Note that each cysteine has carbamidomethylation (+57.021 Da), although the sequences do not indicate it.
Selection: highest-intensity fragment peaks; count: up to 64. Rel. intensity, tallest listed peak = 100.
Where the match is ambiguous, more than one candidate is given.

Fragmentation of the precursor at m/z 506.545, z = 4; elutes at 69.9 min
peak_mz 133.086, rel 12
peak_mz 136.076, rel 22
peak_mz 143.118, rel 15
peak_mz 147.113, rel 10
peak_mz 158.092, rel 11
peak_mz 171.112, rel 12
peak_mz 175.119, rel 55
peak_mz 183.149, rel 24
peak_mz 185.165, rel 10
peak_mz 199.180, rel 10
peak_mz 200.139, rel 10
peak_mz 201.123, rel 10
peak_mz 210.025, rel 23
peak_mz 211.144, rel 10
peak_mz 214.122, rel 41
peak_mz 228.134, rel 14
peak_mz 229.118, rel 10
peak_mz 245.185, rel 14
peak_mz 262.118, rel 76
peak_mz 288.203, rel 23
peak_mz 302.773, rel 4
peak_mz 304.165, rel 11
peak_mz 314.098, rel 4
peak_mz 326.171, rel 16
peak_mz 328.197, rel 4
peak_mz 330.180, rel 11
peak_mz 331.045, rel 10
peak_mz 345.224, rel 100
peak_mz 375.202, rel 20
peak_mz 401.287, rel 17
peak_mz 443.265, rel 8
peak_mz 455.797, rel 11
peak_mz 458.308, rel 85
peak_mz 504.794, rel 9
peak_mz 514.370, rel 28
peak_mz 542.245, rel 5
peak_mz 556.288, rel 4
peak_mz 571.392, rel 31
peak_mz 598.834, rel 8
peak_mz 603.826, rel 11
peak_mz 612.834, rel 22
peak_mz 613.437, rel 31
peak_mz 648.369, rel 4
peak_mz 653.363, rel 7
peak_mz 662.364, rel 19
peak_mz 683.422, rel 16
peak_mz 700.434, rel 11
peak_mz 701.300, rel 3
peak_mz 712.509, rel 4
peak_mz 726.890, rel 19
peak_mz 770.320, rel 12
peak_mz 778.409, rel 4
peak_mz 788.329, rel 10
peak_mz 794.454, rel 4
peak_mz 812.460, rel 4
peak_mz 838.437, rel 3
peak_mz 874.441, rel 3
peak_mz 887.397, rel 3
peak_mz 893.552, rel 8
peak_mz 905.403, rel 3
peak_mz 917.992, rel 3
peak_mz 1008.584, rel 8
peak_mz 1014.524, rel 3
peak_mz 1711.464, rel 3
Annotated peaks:
internal-LG-CO 143.118
y1-NH3 158.092
internal-LG 171.112
y1 175.119
internal-LP-CO 183.149
a2 201.123
internal-LP 211.144
b2 229.118
y2 288.203
internal-PIN[+0.9840] 326.171
y3-NH3 328.197
y3 345.224
y4 458.308
b9++ 504.794
internal-PIN[+0.9840]SE 542.245
y5 571.392
b11-H2O++ 603.826
b11++ 612.834
b12-H2O++ 653.363
b12++ 662.364
b6 683.422
y6 700.434
b13++ 726.890
b8 893.552
b9 1008.584
Best hit: VERGKLPIN[+0.9840]SEVEILGIR
Assignment confidence: very strong
Theoretical neutral mass: 2022.1473 Da; Matched intensity: 53%; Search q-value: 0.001; Stretches of unproven order: V1-E2, R3-L6, P7-I8, S10-E11

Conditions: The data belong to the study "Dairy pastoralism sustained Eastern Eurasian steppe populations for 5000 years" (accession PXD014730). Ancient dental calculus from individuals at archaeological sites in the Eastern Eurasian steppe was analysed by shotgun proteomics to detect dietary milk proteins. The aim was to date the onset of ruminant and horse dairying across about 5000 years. Experimental condition: organism: Homo sapiens (ancient); material: dental calculus; extract: demineralized, SP3 protein extraction. Proteins were subjected to digestion with trypsin. Spectra from Q Exactive.